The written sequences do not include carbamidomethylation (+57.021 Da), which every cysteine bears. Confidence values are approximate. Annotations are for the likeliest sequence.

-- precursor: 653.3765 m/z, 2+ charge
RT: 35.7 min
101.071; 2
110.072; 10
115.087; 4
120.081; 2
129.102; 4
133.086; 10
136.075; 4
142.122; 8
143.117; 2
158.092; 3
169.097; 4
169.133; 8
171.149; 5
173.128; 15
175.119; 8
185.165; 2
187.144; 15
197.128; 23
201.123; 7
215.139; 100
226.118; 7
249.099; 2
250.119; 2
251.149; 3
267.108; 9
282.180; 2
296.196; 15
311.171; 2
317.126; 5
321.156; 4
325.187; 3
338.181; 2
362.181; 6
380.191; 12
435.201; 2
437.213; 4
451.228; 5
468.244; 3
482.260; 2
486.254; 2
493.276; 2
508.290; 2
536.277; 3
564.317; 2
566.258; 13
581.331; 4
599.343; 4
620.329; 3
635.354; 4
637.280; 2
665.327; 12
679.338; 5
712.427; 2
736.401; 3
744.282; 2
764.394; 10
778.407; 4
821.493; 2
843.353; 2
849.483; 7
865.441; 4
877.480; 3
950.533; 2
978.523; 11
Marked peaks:
Imm-H	110.07
int. TV-CO	173.13
a2	187.14
b2-H2O	197.13
int. TV	201.12
b2	215.14
int. HE-H2O	249.10
int. LH	251.15
int. HE	267.11
b3-H2O	296.20
int. LHE-H2O	362.18
int. LHE	380.19
int. DALH	437.21
int. ALHE	451.23
int. LHEI	493.28
b6-H2O	581.33
b6	599.34
b7	712.43
a8	821.49
b8	849.48
a9	950.53
b9	978.52
Top hit: ITVVDALHEIPV 0.45 or anything else 0.55

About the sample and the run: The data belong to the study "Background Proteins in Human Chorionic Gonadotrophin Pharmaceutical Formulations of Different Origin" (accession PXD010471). This one is from Homo sapiens. The digest was prepared with trypsin. Instrument: Q Exactive (fragmentation by HCD).